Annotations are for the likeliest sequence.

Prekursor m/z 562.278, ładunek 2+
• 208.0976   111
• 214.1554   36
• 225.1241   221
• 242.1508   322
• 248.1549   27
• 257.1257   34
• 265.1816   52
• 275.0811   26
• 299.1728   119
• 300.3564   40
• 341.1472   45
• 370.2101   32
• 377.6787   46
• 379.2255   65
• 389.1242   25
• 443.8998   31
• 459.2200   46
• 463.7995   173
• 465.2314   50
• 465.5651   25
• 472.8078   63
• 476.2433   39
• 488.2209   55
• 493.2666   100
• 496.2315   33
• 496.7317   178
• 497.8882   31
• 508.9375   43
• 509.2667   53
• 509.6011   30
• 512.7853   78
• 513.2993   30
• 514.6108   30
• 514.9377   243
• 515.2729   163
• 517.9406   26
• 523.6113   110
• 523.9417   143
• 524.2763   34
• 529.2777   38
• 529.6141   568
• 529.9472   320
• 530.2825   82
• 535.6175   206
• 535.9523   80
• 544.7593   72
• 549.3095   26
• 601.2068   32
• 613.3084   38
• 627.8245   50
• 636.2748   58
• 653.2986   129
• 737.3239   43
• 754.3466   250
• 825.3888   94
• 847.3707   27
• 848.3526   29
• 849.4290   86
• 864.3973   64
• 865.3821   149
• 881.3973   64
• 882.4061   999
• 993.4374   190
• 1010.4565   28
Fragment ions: [(265.1816, "y2"), (379.2255, "y3"), (493.2666, "y4"), (653.2986, "y5"), (754.3466, "y6"), (377.6787, "y6++"), (825.3888, "y7"), (882.4061, "y8"), (1010.4565, "y9"), (242.1508, "b2"), (299.1728, "b3"), (370.2101, "b4"), (248.1549, "y2-NH3"), (476.2433, "y4-NH3"), (636.2748, "y5-NH3"), (737.3239, "y6-NH3"), (864.3973, "y8-H2O"), (865.3821, "y8-NH3"), (993.4374, "y9-NH3"), (496.7317, "y9-H2O++"), (225.1241, "b2-NH3"), (214.1554, "a2"), (257.1257, "internal-QGA"), (275.0811, "internal-C(+57.02)N"), (389.1242, "internal-C(+57.02)NN")]
Call: LQGATC(+57.02)NNNK(+4.03), almost certain, 99%
PTMs: carbamidomethylation on C6 and a SILAC label on K10
Elemental formula: C43H70[2H]4N16O17S
Calculated monoisotopic mass: 1122.5390 Da
Matched intensity: 49%
Bond coverage: 8 of 9
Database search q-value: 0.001
From protein: Cytoplasmic dynein 1 heavy chain 1 (DYNC1H1, Q14204)
Observed mass: 1122.541 Da

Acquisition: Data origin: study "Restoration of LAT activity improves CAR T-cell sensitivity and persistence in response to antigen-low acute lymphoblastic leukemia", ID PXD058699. In terms of species, the sample is from Homo sapiens. Experimental condition: strain: Jurkat (CD22BBz CAR clone) co-incubated with NALM6; material: cells; time: 15 min co-incubation; extract: phosphopeptides (TiO2 and Fe-NTA enrichment); fraction: high pH fraction 11. Digestion enzyme: trypsin. For these measurements the instrument was Q Exactive HF-X and fragmentation was done by HCD.